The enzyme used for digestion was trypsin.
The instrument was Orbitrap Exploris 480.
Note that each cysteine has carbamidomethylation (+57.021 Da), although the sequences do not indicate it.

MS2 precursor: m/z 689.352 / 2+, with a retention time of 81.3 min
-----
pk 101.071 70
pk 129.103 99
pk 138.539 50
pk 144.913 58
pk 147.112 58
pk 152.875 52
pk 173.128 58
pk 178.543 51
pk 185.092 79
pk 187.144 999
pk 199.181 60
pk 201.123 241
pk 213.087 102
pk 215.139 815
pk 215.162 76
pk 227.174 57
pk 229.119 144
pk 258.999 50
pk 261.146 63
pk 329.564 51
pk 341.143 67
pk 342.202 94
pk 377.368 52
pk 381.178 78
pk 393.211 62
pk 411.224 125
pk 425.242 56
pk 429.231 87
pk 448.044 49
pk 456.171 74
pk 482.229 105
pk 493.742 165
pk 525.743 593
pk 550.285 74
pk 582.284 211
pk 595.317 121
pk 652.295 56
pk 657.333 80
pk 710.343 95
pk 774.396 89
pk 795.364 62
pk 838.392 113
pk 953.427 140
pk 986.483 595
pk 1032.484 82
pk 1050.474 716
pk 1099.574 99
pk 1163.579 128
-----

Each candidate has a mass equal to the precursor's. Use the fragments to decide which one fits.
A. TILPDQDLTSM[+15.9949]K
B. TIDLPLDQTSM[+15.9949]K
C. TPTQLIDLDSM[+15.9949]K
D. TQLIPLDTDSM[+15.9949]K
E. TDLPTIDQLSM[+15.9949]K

Candidate A.

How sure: 0.99
Fragment annotation: 147.112: y1 +K; 381.178: y3 +SM[+15.9949]; 482.229: y4 +T; 595.317: y5 +L; 710.343: y6 +D; 838.392: y7 +Q; 953.427: y8 +D; 1050.474: y9 +P; 525.743: y9^2; 1163.579: y10 +L; 582.284: y10^2; 215.139: b2 +TI; 129.103: y1-H2O; 774.396: y7-CH4SO; 986.483: y9-CH4SO; 1032.484: y9-H2O; 493.742: y9-CH4SO^2; 550.285: y10-CH4SO^2; 187.144: a2; 185.092: internal PD-CO; 199.181: internal IL-CO; 201.123: internal DL-CO; 213.087: internal PD; 227.174: internal IL; 229.119: internal DL; 341.143: internal PDQ; 456.171: internal PDQD; 101.071: imm(Q)